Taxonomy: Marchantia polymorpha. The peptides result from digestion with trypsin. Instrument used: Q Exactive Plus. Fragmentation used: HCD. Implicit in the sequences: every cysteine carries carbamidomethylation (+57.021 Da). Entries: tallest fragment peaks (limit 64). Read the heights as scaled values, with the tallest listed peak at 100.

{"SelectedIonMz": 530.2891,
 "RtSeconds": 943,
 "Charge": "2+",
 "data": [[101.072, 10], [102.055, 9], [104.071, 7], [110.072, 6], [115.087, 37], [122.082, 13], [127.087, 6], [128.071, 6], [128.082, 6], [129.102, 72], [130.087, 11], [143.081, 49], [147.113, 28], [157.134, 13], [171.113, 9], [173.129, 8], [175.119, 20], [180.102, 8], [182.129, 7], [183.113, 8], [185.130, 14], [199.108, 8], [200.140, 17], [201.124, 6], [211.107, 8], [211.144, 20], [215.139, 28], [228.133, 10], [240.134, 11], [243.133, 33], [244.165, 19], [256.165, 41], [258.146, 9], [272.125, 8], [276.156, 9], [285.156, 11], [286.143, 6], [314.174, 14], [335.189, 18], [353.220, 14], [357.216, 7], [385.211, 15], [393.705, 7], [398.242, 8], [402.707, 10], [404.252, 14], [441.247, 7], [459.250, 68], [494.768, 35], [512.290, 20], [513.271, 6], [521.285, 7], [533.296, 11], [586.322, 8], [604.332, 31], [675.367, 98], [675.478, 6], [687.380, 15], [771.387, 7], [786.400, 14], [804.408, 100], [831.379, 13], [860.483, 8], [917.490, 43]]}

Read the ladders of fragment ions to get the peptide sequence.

Precursor m/z 530.2891 at 2+ works out to 1058.564 Da neutral mass.

y series read C-terminus first; origin at water plus a proton (19.018):
y1 147.113: +128.095 = K
y2 276.156: +129.043 = E
y3 404.252: +128.096 = K
y4 533.296: +129.044 = E
y5 604.332: +71.036 = A
y6 675.367: +71.035 = A
y7 804.408: +129.041 = E
y8 917.490: +113.082 = L/I
Taking the last y ion from MH+ leaves 142.08 = a mass that would fit A + A

b ladder as read from the N-terminus, with a proton (1.007) as the base:
b2 143.081: +142.074 = a mass that would fit A + A
b3 256.165: +113.084 = L/I
b4 385.211: +129.046 = E

Reading, N- to C-terminus: (142.074 Da)LEAAEKEK (unresolved stretches are given as masses). L is written for L/I.

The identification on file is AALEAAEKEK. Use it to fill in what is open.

AA accounts for the 142.074 gap (calc. 142.074).
Calculated mass 1058.561 Da; observed 1058.564 Da.

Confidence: confident, 99%
Marked peaks: 804.408 y7; 675.367 y6; 129.102 y1-18; 459.250 y8^2+; 143.081 b2; 917.490 y8; 256.165 b3; 115.087 a2; 494.768 y9^2+; 243.133 LE internal; 604.332 y5; 147.113 y1; 215.139 LE-28 internal; 385.211 b4; 404.252 y3; 185.130 AL internal; 786.400 y7-18; 157.134 AL-28 internal; 533.296 y4; 130.087 y1-17; 402.707 y7^2+; 276.156 y2; 258.146 y2-18; 102.055 E immonium; 586.322 y5-18; 272.125 EAA internal; 357.216 a4; 393.705 y7-18^2+; 521.285 precursor-18^2+